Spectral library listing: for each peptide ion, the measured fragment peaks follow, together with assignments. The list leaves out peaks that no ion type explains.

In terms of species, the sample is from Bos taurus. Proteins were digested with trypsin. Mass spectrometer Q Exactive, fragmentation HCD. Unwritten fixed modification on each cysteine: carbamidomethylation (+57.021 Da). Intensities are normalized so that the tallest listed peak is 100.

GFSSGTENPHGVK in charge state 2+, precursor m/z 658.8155
x=147.1131 y=55 = y1
x=177.1022 y=100 = a2
x=205.0971 y=58 = b2
x=292.1296 y=20 = b3
x=303.2012 y=27 = y3
x=513.2539 y=19 = y10²⁺
x=537.3138 y=42 = y5
x=556.7704 y=34 = y11²⁺
x=651.3578 y=26 = y6
x=780.4046 y=27 = y7
x=881.4395 y=31 = y8
x=938.4722 y=70 = y9
x=1025.5012 y=51 = y10
x=1112.5372 y=65 = y11
Confidence: 0.99

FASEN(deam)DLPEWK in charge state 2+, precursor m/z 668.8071
x=147.1126 y=63 = y1
x=191.1179 y=100 = a2
x=219.1127 y=73 = b2
x=333.1918 y=30 = y2
x=559.2868 y=88 = y4
x=672.3743 y=46 = y5
x=902.4285 y=80 = y7
x=1118.4995 y=74 = y9
Confidence: 0.95